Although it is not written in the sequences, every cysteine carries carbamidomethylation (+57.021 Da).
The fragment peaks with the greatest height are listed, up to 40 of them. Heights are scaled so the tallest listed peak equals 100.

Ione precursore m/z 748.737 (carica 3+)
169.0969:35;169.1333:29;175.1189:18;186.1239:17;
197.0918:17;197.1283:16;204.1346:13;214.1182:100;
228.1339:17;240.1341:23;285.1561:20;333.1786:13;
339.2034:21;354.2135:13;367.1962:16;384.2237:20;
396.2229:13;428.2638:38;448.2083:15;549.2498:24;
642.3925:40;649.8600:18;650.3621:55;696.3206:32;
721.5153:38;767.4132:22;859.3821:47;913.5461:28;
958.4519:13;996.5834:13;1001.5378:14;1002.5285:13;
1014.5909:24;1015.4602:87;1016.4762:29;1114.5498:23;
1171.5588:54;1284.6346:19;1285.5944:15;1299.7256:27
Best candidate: EASM(+15.99)KDLTPAAVTGTLTIPVGR (confidence 0.60)
Neutral mass: 2243.189 Da
Interpreted peaks:
169.0969:35 [?];169.1333:29 [?];175.1189:18 [y_1];186.1239:17 [?];
197.0918:17 [?];197.1283:16 [?];204.1346:13 [?];214.1182:100 [?];
228.1339:17 [?];240.1341:23 [?];285.1561:20 [?];333.1786:13 [?];
339.2034:21 [?];354.2135:13 [?];367.1962:16 [?];384.2237:20 [?];
396.2229:13 [?];428.2638:38 [y_4];448.2083:15 [?];549.2498:24 [?];
642.3925:40 [y_6];649.8600:18 [?];650.3621:55 [?];696.3206:32 [?];
721.5153:38 [?];767.4132:22 [?];859.3821:47 [?];913.5461:28 [y_9];
958.4519:13 [?];996.5834:13 [y_10-H2O];1001.5378:14 [?];1002.5285:13 [?];
1014.5909:24 [y_10];1015.4602:87 [?];1016.4762:29 [?];1114.5498:23 [?];
1171.5588:54 [?];1284.6346:19 [?];1285.5944:15 [?];1299.7256:27 [?]
Further peaks fit a co-eluting peptide: VNLGVGVYFTDEGK (2+), giving y_2 204.1346, b_2 214.1182, y_3 333.1786, b_4 384.2237, y_5 549.2498, y_6 696.3206, y_7 859.3821, y_8 958.4519, y_11 1171.5588

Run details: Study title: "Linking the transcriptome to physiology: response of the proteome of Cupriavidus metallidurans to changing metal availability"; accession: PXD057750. Sample: Cupriavidus metallidurans CH34. Recorded for this sample: medium: Tris-buffered mineral salt medium with sodium gluconate. Proteolysis: trypsin. MS/MS on Orbitrap Exploris 480, fragmentation by HCD.